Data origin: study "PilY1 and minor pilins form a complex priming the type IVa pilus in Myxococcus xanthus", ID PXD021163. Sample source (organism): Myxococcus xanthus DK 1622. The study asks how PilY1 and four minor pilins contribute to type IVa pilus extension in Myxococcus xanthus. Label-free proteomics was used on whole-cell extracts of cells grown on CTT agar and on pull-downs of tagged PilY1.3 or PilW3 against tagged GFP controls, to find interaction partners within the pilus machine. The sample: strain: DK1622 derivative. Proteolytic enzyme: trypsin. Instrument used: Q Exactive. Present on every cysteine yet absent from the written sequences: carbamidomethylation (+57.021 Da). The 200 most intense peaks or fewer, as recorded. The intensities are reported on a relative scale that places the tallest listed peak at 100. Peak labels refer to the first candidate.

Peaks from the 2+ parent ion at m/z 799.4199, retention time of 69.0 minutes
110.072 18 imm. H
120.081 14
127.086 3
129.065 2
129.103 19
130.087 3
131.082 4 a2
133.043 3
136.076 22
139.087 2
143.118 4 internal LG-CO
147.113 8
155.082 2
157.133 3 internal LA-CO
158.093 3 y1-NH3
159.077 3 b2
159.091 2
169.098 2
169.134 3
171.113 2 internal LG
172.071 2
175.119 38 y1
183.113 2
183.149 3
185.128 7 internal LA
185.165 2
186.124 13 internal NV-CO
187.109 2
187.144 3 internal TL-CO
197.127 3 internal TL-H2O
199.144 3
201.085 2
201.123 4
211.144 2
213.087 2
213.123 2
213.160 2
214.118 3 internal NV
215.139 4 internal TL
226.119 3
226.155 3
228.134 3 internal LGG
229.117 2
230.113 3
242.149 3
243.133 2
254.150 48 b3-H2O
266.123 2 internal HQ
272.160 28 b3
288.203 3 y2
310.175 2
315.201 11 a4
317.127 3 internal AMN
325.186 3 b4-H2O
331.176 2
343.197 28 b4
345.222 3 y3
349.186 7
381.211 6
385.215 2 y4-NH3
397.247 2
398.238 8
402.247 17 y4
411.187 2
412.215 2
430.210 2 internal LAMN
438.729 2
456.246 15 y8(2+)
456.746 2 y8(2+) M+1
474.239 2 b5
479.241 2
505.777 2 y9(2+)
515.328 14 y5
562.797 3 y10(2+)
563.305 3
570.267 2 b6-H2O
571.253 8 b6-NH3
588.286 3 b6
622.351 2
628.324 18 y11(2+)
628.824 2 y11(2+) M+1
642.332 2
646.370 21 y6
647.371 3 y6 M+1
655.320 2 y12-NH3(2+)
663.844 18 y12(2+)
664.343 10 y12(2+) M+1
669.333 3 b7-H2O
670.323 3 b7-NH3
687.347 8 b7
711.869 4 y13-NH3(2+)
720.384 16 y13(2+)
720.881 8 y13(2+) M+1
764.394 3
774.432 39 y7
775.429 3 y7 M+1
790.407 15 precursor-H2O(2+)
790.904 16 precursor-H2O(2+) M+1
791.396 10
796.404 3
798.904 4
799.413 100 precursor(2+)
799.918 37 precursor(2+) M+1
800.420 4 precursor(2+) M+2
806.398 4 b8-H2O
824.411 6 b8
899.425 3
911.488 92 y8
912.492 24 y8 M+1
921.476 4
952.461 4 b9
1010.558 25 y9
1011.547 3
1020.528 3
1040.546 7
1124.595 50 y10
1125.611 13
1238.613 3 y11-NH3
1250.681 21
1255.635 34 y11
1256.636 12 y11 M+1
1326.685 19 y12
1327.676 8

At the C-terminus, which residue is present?
Arginine, written R.

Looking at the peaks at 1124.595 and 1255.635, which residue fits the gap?
The gap equals 131.040 and corresponds to methionine (M), which has a residue mass of 131.040.

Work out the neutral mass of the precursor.
Multiplying (m/z − 1.00728) by 2 gives a neutral mass of 1596.825 Da.

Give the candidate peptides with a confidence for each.
GTLAMNVHQMLGGIR
Conf.: very high
Competing matches: -

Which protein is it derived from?
Inosine-5'-monophosphate dehydrogenase (guaB, Q1D5W4), residues 423 to 437.

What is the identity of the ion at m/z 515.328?
The signal at m/z 515.328 is annotated y5: the last 5 residues (LGGIR), charge 1+.

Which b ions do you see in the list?
b2, b3, b4, b5, b6, b7, b8 and b9.

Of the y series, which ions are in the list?
y1, y2, y3, y4, y5, y6, y7, y8, y9, y10, y11, y12 and y13.